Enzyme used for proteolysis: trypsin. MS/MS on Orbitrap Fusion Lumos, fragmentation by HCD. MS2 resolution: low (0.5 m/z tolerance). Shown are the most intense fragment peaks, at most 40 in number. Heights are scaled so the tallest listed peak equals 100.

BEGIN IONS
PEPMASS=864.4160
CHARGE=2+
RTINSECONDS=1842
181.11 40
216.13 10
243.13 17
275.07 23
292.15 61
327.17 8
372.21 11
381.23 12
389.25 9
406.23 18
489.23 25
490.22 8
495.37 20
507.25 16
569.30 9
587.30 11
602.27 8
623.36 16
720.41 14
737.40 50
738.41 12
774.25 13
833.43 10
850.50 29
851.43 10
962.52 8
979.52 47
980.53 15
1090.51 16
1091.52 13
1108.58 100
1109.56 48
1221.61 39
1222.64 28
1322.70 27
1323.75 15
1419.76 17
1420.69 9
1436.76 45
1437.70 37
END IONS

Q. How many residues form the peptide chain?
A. A total of 14 residues.

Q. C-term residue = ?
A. Lysine (K).

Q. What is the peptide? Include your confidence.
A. YQNTIEEINQNYAK, 0.99

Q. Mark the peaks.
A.
275.07 → b(2)-NH3+
292.15 → b(2)+
381.23 → y(3)+
389.25 → b(3)-NH3+
406.23 → b(3)+
489.23 → b(4)-H2O+
495.37 → y(4)+
507.25 → b(4)+
602.27 → b(5)-H2O+
623.36 → y(5)+
720.41 → y(6)-NH3+
737.40 → y(6)+
738.41 → y(6)+ 13C
833.43 → y(7)-NH3+
850.50 → y(7)+
851.43 → y(7)+ 13C
962.52 → y(8)-NH3+
979.52 → y(8)+
980.53 → y(8)+ 13C
1090.51 → y(9)-H2O+
1108.58 → y(9)+
1109.56 → y(9)+ 13C
1221.61 → y(10)+
1222.64 → y(10)+ 13C
1322.70 → y(11)+
1323.75 → y(11)+ 13C
1419.76 → y(12)-NH3+
1420.69 → y(12)-NH3+ 13C
1436.76 → y(12)+
1437.70 → y(12)+ 13C

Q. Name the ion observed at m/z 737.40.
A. Peak m/z 737.40 -> y(6)+: the last 6 residues (NQNYAK), charge 1+.

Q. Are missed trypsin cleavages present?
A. No missed cleavages.